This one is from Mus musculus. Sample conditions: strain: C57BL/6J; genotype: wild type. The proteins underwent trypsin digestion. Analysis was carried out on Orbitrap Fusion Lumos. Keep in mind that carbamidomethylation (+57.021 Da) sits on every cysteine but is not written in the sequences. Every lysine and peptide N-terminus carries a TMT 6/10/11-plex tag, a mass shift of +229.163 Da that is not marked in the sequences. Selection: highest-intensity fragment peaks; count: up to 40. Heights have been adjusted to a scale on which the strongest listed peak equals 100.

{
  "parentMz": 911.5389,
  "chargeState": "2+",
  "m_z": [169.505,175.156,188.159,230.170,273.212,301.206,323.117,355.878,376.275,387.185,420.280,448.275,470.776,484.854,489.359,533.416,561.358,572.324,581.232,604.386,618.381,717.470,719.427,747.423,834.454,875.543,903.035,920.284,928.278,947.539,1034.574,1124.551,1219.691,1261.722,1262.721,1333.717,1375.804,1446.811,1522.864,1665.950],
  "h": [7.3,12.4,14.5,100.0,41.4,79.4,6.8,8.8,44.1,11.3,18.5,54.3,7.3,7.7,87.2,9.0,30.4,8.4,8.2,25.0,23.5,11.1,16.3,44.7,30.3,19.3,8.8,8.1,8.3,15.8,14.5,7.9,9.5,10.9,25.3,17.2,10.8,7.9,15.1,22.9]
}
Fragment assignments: y1 +K 376.275; y2 +I 489.359; y3 +D 604.386; y4 +L 717.470; y6 +SA 875.543; y10 1261.722; b1 +A 301.206; b2 +F 448.275; b3 +L 561.358; b4 +G 618.381; b5 +E 747.423; b6 +S 834.454; b7 +I 947.539; b8 +S 1034.574; b11 +ALD 1333.717; b12 +I 1446.811; a1 273.212; a2 420.280; a5 719.427; int. LGES 387.185; cleaved tag 230.170
Suggested sequence: AFLGESISALDIK (99%)
Monoisotopic mass: 1821.0653 Da
Matched intensity: 77%
Protein: Collagen alpha-6(VI) chain (Col6a6, Q8C6K9)
Residues: 249-261
Taxon: Mus musculus